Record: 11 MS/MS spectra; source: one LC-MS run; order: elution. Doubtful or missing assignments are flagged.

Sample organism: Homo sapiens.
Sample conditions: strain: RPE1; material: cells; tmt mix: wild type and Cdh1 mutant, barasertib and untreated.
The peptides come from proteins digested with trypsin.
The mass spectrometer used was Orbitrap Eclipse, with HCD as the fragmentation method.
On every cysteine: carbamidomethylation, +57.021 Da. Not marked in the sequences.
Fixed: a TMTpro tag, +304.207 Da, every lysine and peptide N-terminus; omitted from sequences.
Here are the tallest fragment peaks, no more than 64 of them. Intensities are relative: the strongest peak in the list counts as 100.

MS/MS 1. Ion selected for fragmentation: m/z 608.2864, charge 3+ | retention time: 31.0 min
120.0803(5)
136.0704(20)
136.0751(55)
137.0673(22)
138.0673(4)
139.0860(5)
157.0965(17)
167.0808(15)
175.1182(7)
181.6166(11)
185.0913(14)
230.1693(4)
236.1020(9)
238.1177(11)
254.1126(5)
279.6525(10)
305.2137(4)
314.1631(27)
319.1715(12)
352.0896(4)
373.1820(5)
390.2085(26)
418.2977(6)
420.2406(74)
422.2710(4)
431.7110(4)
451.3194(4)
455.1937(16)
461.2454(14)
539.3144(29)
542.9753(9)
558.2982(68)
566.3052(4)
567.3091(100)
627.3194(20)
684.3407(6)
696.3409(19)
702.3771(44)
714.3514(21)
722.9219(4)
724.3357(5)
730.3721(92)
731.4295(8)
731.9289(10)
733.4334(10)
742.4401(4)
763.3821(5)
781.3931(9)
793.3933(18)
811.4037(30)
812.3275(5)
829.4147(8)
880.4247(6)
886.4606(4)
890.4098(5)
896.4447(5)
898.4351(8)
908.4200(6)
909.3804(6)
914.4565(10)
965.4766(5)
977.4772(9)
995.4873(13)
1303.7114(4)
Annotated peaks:
m/z 175.1182: y1 +R
m/z 319.1715: y3 +GS
m/z 390.2085: y4 +A
m/z 461.2454: y5 +A
m/z 558.2982: y6 +P
m/z 279.6525: y6++
m/z 812.3275: y8 +SS[Phospho]
m/z 909.3804: y9 +P
m/z 455.1937: y9++
m/z 420.2406: b1 +D
m/z 567.3091: b2 +F
m/z 730.3721: b3 +Y
m/z 914.4565: b5 +PS
m/z 373.1820: y4-NH3
m/z 627.3194: y7-H3PO4
m/z 314.1631: y7-H3PO4++
m/z 714.3514: y8-H3PO4
m/z 811.4037: y9-H3PO4
m/z 898.4351: y10-H3PO4
m/z 995.4873: y11-H3PO4
m/z 896.4447: b5-H2O
m/z 539.3144: a2
m/z 702.3771: a3
m/z 886.4606: a5
m/z 157.0965: int PS-CO
m/z 167.0808: int PS-H2O
m/z 185.0913: int PS
m/z 352.0896: int PSS[Phospho]
m/z 120.0803: Imm-F
m/z 136.0751: Imm-Y
m/z 305.2137: intact tag
Top candidate: DFYPSPSS[Phospho]PAAGSR
Probability correct: 90%
PTMs: phosphorylation on S8; Molecular formula: C71[13C]7H117N18[15N]2O28P; Calculated monoisotopic mass: 1821.8259 Da; Precursor error: +6.3 ppm; Species: Homo sapiens

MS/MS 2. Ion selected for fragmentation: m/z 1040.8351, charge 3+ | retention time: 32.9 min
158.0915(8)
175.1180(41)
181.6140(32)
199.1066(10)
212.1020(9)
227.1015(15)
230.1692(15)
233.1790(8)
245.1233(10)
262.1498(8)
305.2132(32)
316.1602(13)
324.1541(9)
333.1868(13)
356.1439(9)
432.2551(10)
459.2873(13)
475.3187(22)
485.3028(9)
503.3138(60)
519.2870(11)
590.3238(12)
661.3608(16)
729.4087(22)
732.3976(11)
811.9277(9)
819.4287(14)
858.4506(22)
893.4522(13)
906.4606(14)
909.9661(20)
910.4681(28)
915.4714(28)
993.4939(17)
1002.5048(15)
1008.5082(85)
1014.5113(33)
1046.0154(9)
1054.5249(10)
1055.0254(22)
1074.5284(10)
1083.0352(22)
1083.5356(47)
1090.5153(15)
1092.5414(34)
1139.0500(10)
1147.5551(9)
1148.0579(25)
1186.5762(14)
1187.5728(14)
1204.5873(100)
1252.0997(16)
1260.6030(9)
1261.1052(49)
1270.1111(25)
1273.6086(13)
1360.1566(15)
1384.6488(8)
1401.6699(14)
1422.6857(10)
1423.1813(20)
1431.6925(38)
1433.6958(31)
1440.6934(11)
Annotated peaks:
m/z 175.1180: y1 +R
m/z 262.1498: y2 +S
m/z 333.1868: y3 +A
m/z 432.2551: y4 +V
m/z 519.2870: y5 +S
m/z 590.3238: y6 +A
m/z 661.3608: y7 +A
m/z 732.3976: y8 +A
m/z 819.4287: y9 +S
m/z 906.4606: y10 +S
m/z 993.4939: y11 +S
m/z 1204.5873: y13 +PN
m/z 503.3138: b2 +PT
m/z 729.4087: b4 +PE
m/z 858.4506: b5 +E
m/z 915.4714: b6 +G
m/z 158.0915: y1-NH3
m/z 245.1233: y2-NH3
m/z 316.1602: y3-NH3
m/z 1090.5153: y12-NH3
m/z 1186.5762: y13-H2O
m/z 1273.6086: y14-H3PO4
m/z 1401.6699: y15-H3PO4
m/z 1054.5249: y21-H3PO4++
m/z 1083.0352: y22-H3PO4++
m/z 1147.5551: y23-H3PO4++
m/z 1260.6030: y25-H3PO4++
m/z 485.3028: b2-H2O
m/z 909.9661: b14-H3PO4++
m/z 475.3187: a2
m/z 199.1066: int TP
m/z 212.1020: int PN
m/z 227.1015: int PE
m/z 324.1541: int PPE
m/z 356.1439: int PEE
m/z 305.2132: intact tag
m/z 910.4681: b14-H3PO4++ isotope
m/z 1055.0254: y21-H3PO4++ isotope
m/z 1083.5356: y22-H3PO4++ isotope
m/z 1187.5728: y13-H2O isotope
Top candidate: PTPEEGPPELNRQS[Phospho]PNSSSAAASVASR
Probability correct: 99%
PTMs: phosphorylation on S14; Molecular formula: C120[13C]7H208N37[15N]2O50P; Calculated monoisotopic mass: 3119.4845 Da; Precursor error: -0.3 ppm; Species: Homo sapiens

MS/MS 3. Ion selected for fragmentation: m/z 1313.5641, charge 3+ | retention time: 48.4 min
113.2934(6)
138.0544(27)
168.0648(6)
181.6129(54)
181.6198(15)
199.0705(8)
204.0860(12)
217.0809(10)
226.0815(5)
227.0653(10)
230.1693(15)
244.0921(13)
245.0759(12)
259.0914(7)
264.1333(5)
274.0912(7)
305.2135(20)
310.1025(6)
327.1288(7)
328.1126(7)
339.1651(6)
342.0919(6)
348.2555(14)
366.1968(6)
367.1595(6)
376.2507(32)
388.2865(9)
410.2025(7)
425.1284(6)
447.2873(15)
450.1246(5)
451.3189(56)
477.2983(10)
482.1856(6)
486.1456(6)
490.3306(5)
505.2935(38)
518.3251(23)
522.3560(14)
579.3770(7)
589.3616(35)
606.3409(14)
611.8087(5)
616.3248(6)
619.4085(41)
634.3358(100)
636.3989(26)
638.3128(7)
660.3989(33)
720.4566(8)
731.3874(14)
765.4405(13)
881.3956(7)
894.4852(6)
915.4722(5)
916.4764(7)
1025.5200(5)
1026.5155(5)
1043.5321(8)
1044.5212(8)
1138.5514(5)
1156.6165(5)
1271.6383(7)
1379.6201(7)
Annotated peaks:
m/z 451.3189: y1 +K
m/z 579.3770: y2 +Q
m/z 636.3989: y3 +G
m/z 765.4405: y4 +E
m/z 894.4852: y5 +E
m/z 1138.5514: y7 +DE
m/z 376.2507: b1 +A
m/z 505.2935: b2 +E
m/z 634.3358: b3 +E
m/z 731.3874: b4 +P
m/z 915.4722: b6 +PS
m/z 1043.5321: b7 +Q
m/z 1156.6165: b8 +L
m/z 1271.6383: b9 +D
m/z 1379.6201: y10-H3PO4
m/z 616.3248: b3-H2O
m/z 1025.5200: b7-H2O
m/z 348.2555: a1
m/z 477.2983: a2
m/z 606.3409: a3
m/z 199.0705: int DT-H2O
m/z 217.0809: int DT
m/z 227.0653: int DE-H2O
m/z 244.0921: int DQ
m/z 245.0759: int DE
m/z 259.0914: int EE
m/z 410.2025: int PPSQ
m/z 638.3128: int PPSQLD
m/z 305.2135: intact tag
m/z 916.4764: b6 isotope
m/z 1026.5155: b7-H2O isotope
Top candidate: AEEPPSQLDQDTQVQDMDEGS[Phospho]DDEEEGQK via the M+1 peak
Probability correct: 40%
Alternative assignments: AEEPPSQLDQDT[Phospho]QVQ[Deamidated]DMDEGSDDEEEGQK 20%; AEEPPSQLDQDT[Phospho]Q[Deamidated]VQDMDEGSDDEEEGQK 15%; AEEPPSQLDQ[Deamidated]DT[Phospho]QVQDMDEGSDDEEEGQK 15%
Species: Homo sapiens

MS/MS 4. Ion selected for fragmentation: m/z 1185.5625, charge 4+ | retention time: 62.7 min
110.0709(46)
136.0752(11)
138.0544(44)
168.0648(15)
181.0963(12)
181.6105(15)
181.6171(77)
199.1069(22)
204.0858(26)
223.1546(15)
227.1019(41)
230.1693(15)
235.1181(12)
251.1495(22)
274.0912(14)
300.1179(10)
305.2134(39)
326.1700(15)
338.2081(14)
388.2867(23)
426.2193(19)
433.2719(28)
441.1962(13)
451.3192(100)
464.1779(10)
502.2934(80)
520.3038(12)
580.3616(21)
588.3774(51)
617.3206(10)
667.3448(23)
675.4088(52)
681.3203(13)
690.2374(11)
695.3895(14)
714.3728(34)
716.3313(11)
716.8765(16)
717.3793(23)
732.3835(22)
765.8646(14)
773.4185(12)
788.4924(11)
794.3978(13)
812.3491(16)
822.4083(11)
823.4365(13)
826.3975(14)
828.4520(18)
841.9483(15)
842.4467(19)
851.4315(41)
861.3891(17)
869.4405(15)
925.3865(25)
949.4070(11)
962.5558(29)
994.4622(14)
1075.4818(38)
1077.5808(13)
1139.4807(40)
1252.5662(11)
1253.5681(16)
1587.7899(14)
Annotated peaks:
m/z 451.3192: y1 +K
m/z 588.3774: y2 +H
m/z 675.4088: y3 +S
m/z 338.2081: y3++
m/z 788.4924: y4 +L
m/z 962.5558: y6 +SS
m/z 1077.5808: y7 +D
m/z 826.3975: y12++
m/z 433.2719: b1 +Q
m/z 812.3491: b4 +S[Phospho]PD
m/z 949.4070: b5 +H
m/z 716.3313: b11++
m/z 765.8646: b12++ +V
m/z 822.4083: b13++ +L
m/z 1587.7899: y12-CH4SO
m/z 794.3978: y12-CH4SO++
m/z 502.2934: b2-H3PO4
m/z 714.3728: b4-H3PO4
m/z 851.4315: b5-H3PO4
m/z 426.2193: b5-H3PO4++
m/z 667.3448: b11-H3PO4++
m/z 716.8765: b12-H3PO4++
m/z 773.4185: b13-H3PO4++
m/z 841.9483: b14-H3PO4++
m/z 181.0963: int PT-H2O
m/z 199.1069: int PT
m/z 223.1546: int LH-CO
m/z 235.1181: int HP
m/z 251.1495: int LH
m/z 300.1179: int PSD
m/z 690.2374: int PSDM[Oxidation]QD
m/z 110.0709: Imm-H
m/z 136.0752: Imm-Y
m/z 305.2134: intact tag
m/z 717.3793: b12-H3PO4++ isotope
m/z 842.4467: b14-H3PO4++ isotope
Top candidate: QS[Phospho]PDHPTVGAGVLHITENGPTEVDYSPSDM[Oxidation]QDSSLSHK via the M+2 peak
Probability correct: 90%
PTMs: phosphorylation on S2 and oxidation on M30; Molecular formula: C186[13C]14H313N50[15N]4O74PS; Calculated monoisotopic mass: 4736.2199 Da; Species: Homo sapiens

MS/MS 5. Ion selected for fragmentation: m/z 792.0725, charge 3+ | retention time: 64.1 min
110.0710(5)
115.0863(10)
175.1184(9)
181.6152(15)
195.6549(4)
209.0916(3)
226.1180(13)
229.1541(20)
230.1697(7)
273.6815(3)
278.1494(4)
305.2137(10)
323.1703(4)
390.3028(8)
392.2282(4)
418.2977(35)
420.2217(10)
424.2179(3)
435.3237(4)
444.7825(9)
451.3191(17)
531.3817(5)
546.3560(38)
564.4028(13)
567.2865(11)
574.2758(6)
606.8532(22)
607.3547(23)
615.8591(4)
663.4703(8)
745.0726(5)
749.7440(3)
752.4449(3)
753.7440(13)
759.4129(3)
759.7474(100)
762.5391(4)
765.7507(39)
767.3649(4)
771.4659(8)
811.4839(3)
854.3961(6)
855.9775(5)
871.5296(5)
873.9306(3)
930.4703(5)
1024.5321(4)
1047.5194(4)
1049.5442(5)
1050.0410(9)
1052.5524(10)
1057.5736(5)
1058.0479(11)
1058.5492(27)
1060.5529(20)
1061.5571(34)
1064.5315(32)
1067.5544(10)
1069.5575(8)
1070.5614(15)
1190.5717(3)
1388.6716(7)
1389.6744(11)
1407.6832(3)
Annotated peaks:
m/z 175.1184: y1 +R
m/z 420.2217: y4 +SGT
m/z 567.2865: y5 +F
m/z 767.3649: y7 +AE
m/z 854.3961: y8 +S
m/z 1064.5315: y10 +PL
m/z 418.2977: b1 +L
m/z 531.3817: b2 +L
m/z 444.7825: b6++
m/z 1047.5194: y10-NH3
m/z 1190.5717: y12-H3PO4
m/z 1388.6716: y14-H3PO4
m/z 871.5296: b6-NH3
m/z 606.8532: b10-H3PO4++
m/z 390.3028: a1
m/z 759.4129: precursor-H3PO4+++
m/z 305.2137: intact tag
m/z 607.3547: b10-H3PO4++ isotope
m/z 1389.6744: y14-H3PO4 isotope
Top candidate: LLGSGRPTGS[Phospho]PLSAEFSGTR
Probability correct: 95%
PTMs: phosphorylation on S10; Molecular formula: C93[13C]7H166N27[15N]2O35P; Calculated monoisotopic mass: 2373.2014 Da; Precursor error: -2.4 ppm; Species: Homo sapiens

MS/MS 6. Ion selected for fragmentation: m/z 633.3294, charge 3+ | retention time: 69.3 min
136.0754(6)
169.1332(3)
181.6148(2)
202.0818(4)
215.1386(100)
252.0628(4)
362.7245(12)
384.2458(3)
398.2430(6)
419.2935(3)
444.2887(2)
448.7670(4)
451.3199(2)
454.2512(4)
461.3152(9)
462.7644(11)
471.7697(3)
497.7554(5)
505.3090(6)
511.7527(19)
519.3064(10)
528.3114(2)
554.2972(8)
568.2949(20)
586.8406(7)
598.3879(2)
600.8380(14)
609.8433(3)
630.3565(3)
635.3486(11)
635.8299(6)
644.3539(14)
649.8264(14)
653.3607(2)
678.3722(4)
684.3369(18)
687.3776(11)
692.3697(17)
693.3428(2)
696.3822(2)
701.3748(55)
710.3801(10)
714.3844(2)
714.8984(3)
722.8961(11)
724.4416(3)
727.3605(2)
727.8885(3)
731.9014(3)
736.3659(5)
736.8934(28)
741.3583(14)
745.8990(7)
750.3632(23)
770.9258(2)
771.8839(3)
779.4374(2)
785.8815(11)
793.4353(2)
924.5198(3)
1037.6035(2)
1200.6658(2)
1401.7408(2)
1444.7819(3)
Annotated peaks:
m/z 215.1386: y2 +PV
m/z 461.3152: b1 +R
m/z 511.7527: b6++
m/z 568.2949: b7++ +L
m/z 649.8264: b8++ +Y
m/z 693.3428: b9++ +S
m/z 750.3632: b10++ +N
m/z 785.8815: b11++ +A
m/z 724.4416: b4-H3PO4
m/z 362.7245: b4-H3PO4++
m/z 398.2430: b5-H3PO4++
m/z 924.5198: b6-H3PO4
m/z 462.7644: b6-H3PO4++
m/z 1037.6035: b7-H3PO4
m/z 519.3064: b7-H3PO4++
m/z 1200.6658: b8-H3PO4
m/z 600.8380: b8-H3PO4++
m/z 644.3539: b9-H3PO4++
m/z 684.3369: b9-H2O++
m/z 1401.7408: b10-H3PO4
m/z 701.3748: b10-H3PO4++
m/z 741.3583: b10-H2O++
m/z 736.8934: b11-H3PO4++
m/z 793.4353: b12-H3PO4++
m/z 202.0818: int SN
m/z 136.0754: Imm-Y
Top candidate: RPPS[Phospho]AELYSNALPV
Probability correct: 99%
PTMs: phosphorylation on S4; Molecular formula: C76[13C]7H134N19[15N]2O27P; Calculated monoisotopic mass: 1896.9671 Da; Precursor error: -0.4 ppm; Species: Homo sapiens

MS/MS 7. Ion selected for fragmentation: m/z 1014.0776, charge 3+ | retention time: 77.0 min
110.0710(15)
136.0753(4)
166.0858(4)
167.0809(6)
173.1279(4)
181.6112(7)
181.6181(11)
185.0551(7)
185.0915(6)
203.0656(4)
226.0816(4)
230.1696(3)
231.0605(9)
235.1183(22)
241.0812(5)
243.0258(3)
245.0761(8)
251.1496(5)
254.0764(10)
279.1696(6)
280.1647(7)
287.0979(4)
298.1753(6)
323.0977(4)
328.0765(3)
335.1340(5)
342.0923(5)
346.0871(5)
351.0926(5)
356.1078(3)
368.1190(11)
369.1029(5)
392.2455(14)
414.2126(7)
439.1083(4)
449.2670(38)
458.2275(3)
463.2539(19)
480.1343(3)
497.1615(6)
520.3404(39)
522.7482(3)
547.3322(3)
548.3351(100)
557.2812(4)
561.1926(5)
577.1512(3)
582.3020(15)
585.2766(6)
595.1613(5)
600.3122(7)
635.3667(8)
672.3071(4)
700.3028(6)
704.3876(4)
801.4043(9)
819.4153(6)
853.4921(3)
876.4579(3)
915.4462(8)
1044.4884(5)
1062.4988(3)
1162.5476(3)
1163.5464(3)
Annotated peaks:
m/z 166.0858: y1 +F
m/z 279.1696: y2 +L
m/z 463.2539: y4 +PS
m/z 600.3122: y5 +H
m/z 876.4579: y7 +YL
m/z 1162.5476: y10 +DGN
m/z 392.2455: b1 +S
m/z 449.2670: b2 +G
m/z 548.3351: b3 +V
m/z 635.3667: b4 +S
m/z 582.3020: y5-H2O
m/z 704.3876: b5-H3PO4
m/z 819.4153: b6-H3PO4
m/z 1062.4988: b8-H3PO4
m/z 520.3404: a3
m/z 167.0809: int PS-H2O
m/z 185.0915: int PS
m/z 203.0656: int DD-CO
m/z 231.0605: int DD
m/z 235.1183: int HP
m/z 245.0761: int ED
m/z 251.1496: int LH
m/z 280.1647: int PSL-H2O
m/z 287.0979: int DGN
m/z 298.1753: int PSL
m/z 335.1340: int GNY
m/z 346.0871: int DDD
m/z 414.2126: int YLH
m/z 110.0710: Imm-H
m/z 136.0753: Imm-Y
m/z 1163.5464: y10 isotope
Top candidate: SGVSS[Phospho]DNEDDDDEEDGNYLHPSLF
Probability correct: 98%
PTMs: phosphorylation on S5; Molecular formula: C117[13C]7H180N29[15N]2O56P; Calculated monoisotopic mass: 3039.2103 Da; Precursor error: +0.2 ppm; Species: Homo sapiens

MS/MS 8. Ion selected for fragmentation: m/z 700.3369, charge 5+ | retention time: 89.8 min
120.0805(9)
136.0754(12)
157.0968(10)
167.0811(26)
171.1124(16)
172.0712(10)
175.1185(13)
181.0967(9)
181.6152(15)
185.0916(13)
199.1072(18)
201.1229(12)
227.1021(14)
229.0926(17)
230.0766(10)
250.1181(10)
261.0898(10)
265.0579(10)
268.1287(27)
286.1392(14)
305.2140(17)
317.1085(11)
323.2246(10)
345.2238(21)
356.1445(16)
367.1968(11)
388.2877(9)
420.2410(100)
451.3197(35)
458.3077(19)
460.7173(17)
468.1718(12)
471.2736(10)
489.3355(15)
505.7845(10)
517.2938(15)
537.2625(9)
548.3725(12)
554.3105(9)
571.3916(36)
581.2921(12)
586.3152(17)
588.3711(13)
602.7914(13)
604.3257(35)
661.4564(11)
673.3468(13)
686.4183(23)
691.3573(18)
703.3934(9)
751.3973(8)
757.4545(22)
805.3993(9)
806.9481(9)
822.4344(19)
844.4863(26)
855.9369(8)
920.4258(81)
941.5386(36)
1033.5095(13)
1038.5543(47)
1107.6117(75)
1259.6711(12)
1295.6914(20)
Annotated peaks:
m/z 175.1185: y1 +R
m/z 345.2238: y3 +GL
m/z 458.3077: y4 +L
m/z 571.3916: y5 +L
m/z 686.4183: y6 +D
m/z 757.4545: y7 +A
m/z 844.4863: y8 +S
m/z 941.5386: y9 +P
m/z 471.2736: y9++
m/z 420.2410: b1 +D
m/z 517.2938: b2 +P
m/z 604.3257: b3 +S
m/z 691.3573: b4 +S
m/z 805.3993: b5 +N
m/z 920.4258: b6 +D
m/z 1033.5095: b7 +I
m/z 505.7845: y10-H3PO4++
m/z 1107.6117: y11-H3PO4
m/z 554.3105: y11-H3PO4++
m/z 1295.6914: y13-H3PO4
m/z 586.3152: b3-H2O
m/z 673.3468: b4-H2O
m/z 157.0968: int PS-CO
m/z 167.0811: int PS-H2O
m/z 171.1124: int LG
m/z 172.0712: int NG
m/z 181.0967: int PT-H2O
m/z 185.0916: int PS
m/z 199.1072: int PT
m/z 201.1229: int TV
m/z 227.1021: int EP
m/z 229.0926: int NGG
m/z 230.0766: int ND
m/z 261.0898: int ME
m/z 265.0579: int PS[Phospho]
m/z 268.1287: int TPS-H2O
m/z 286.1392: int TPS
m/z 317.1085: int SND
m/z 305.2140: intact tag
Top candidate: DPSSNDINGGMEPTPSTVSTPS[Phospho]PSADLLGLR via the M+1 peak
Probability correct: 99%
PTMs: phosphorylation on S22; Molecular formula: C137[13C]7H236N37[15N]2O57PS; Calculated monoisotopic mass: 3495.6401 Da; Species: Homo sapiens

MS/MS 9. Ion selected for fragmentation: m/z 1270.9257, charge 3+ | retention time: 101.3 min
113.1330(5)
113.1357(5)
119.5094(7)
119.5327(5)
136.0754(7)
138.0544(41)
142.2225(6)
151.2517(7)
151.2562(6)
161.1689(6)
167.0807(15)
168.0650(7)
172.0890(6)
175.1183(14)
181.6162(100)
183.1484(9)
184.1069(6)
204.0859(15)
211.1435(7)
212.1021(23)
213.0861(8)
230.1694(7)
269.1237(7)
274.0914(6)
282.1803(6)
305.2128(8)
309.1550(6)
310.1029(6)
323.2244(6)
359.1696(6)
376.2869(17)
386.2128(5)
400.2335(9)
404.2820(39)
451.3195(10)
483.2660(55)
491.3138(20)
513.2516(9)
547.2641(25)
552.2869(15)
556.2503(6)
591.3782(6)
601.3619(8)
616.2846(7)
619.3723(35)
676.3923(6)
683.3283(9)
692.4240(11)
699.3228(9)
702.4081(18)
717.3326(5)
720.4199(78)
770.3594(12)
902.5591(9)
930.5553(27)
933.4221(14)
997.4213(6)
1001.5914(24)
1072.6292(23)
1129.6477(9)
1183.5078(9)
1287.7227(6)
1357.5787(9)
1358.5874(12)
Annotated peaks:
m/z 175.1183: y1 +R
m/z 547.2641: y5
m/z 404.2820: b1 +V
m/z 491.3138: b2 +S
m/z 619.3723: b3 +Q
m/z 720.4199: b4 +T
m/z 930.5553: b6 +PI
m/z 1001.5914: b7 +A
m/z 1072.6292: b8 +A
m/z 1129.6477: b9 +G
m/z 1287.7227: b11 +TG
m/z 386.2128: y4-CH4SO
m/z 483.2660: y5-CH4SO
m/z 616.2846: y6-H3PO4
m/z 997.4213: y9-H3PO4
m/z 601.3619: b3-H2O
m/z 702.4081: b4-H2O
m/z 376.2869: a1
m/z 591.3782: a3
m/z 692.4240: a4
m/z 902.5591: a6
m/z 269.1237: int GPN
m/z 282.1803: int PIA
m/z 359.1696: int PNF
m/z 136.0754: Imm-Y
m/z 305.2128: intact tag
Top candidate: VSQTPIAAGTGPNFSLSDLESSSYYSMS[Phospho]PGAM[Oxidation]R via the M+2 peak
Probability correct: 85%
PTMs: phosphorylation on S28 and oxidation on M32; Molecular formula: C154[13C]7H252N39[15N]2O59PS2; Calculated monoisotopic mass: 3807.7334 Da; Species: Homo sapiens

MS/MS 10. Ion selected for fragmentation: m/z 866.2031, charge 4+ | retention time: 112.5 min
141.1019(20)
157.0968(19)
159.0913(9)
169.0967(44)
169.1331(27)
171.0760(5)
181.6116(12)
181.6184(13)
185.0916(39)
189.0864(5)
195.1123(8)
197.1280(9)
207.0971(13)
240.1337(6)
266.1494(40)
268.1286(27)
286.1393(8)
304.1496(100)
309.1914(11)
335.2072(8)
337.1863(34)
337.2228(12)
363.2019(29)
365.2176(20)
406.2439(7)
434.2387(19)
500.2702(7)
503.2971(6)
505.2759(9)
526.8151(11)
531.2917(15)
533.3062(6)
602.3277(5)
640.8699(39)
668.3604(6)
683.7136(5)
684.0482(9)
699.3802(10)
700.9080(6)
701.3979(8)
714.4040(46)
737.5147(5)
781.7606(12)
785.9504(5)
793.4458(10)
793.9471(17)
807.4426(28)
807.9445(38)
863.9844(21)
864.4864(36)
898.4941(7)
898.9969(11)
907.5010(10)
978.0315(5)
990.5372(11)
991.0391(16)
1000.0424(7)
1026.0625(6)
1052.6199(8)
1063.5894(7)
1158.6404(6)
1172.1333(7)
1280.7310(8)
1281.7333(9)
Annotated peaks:
m/z 207.0971: y2 +ST
m/z 304.1496: y3 +P
m/z 500.2702: y5 +PV
m/z 668.3604: y7 +PA
m/z 737.5147: b1 +K
m/z 1052.6199: b4 +AED
m/z 526.8151: b4++
m/z 1280.7310: b6 +LD
m/z 640.8699: b6++
m/z 714.4040: b7++ +F
m/z 807.4426: b8++ +W
m/z 863.9844: b9++ +L
m/z 189.0864: y2-H2O
m/z 286.1393: y3-H2O
m/z 898.4941: b10-H3PO4++
m/z 240.1337: int APA
m/z 266.1494: int PPA
m/z 337.1863: int PAPA
m/z 363.2019: int PPPA
m/z 365.2176: int PAPV
m/z 434.2387: int PPAPA
m/z 505.2759: int PAPAPA
m/z 531.2917: int PPPAPA
m/z 533.3062: int PAPAPV
m/z 159.0913: Imm-W
m/z 807.9445: b8++ isotope
m/z 864.4864: b9++ isotope
m/z 898.9969: b10-H3PO4++ isotope
m/z 1281.7333: b6 isotope
Top candidate: KAEDLDFWLS[Phospho]TTPPPAPAPAPAPVPST
Probability correct: 50%
Alternative assignments: KAEDLDFWLSTT[Phospho]PPPAPAPAPAPVPST 30%; KAEDLDFWLST[Phospho]TPPPAPAPAPAPVPST 10%
These differ only in where the modification sits.

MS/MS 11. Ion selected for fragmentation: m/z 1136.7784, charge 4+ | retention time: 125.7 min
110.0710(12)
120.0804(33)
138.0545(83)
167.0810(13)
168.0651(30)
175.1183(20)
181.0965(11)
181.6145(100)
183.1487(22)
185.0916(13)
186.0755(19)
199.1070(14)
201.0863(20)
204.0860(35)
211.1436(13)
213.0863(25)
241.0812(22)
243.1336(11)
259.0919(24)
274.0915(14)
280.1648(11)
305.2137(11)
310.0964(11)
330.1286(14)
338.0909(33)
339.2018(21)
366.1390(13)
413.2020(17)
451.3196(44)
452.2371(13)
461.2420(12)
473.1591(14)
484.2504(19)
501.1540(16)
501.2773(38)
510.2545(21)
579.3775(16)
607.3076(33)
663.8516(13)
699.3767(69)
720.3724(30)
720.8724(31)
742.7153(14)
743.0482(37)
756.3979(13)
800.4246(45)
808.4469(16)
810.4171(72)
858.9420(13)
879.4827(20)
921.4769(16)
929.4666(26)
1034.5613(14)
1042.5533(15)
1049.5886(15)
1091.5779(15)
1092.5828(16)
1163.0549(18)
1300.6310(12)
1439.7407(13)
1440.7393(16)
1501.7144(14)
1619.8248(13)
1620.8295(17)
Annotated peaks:
m/z 175.1183: y1 +R
m/z 501.2773: y4 +PTQ
m/z 699.3767: y6 +PT
m/z 800.4246: y7 +T
m/z 929.4666: y8 +E
m/z 1042.5533: y9 +L
m/z 1300.6310: y11 +EE
m/z 921.4769: b6
m/z 1034.5613: b7 +L
m/z 1091.5779: b8 +G
m/z 1439.7407: b11 +PHN
m/z 720.3724: b11++
m/z 484.2504: y4-NH3
m/z 1619.8248: b13-H3PO4
m/z 810.4171: b13-H3PO4++
m/z 858.9420: b14-H3PO4++
m/z 330.1286: int AEE
m/z 413.2020: int PSLD
m/z 510.2545: int PPSLD
m/z 607.3076: int PPPSLD
m/z 110.0710: Imm-H
m/z 120.0804: Imm-F
m/z 305.2137: intact tag
m/z 720.8724: b11++ isotope
m/z 1092.5828: b8 isotope
m/z 1440.7393: b11 isotope
m/z 1620.8295: b13-H3PO4 isotope
Top candidate: GLGCQTLGPHNPT[Phospho]PPPSLDMFAEELAEEELETPTPTQR
Probability correct: 90%
PTMs: phosphorylation on T13; Molecular formula: C187[13C]7H305N48[15N]2O69PS2; Calculated monoisotopic mass: 4543.1249 Da; Precursor error: -8.9 ppm; Species: Homo sapiens